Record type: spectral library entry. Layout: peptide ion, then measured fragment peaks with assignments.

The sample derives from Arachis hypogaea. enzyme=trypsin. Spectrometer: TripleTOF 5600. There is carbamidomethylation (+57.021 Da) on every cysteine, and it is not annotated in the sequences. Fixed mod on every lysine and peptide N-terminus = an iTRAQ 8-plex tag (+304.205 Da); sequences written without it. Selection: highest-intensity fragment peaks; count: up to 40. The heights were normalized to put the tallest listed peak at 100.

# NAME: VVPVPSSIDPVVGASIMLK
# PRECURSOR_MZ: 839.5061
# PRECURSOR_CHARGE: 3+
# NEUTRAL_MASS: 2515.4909
169.133; 28
174.060; 27
197.126; 33
201.178; 22
219.191; 39
303.099; 55
404.275; 64 (b(1))
404.290; 36
451.304; 22
451.321; 66 (y(1))
500.237; 34 (internal PSSID)
503.333; 68
503.353; 100 (b(2))
564.390; 62
564.428; 22
648.375; 31
695.429; 53
695.463; 42
699.463; 83 (b(4))
699.493; 61
808.529; 31 (y(4))
895.573; 42 (y(5))
952.563; 23
966.604; 22 (y(6))
1023.623; 31 (y(7))
1023.667; 24
1035.591; 33
1198.665; 54
1198.710; 64 (b(9))
1198.739; 51
1261.653; 24
1261.676; 66
1261.690; 40
1261.715; 27
1261.737; 34
1318.805; 23 (y(10))
1493.898; 22 (b(12))
1550.918; 24 (b(13))
1676.863; 25
2515.406; 24
Match probability: 0.99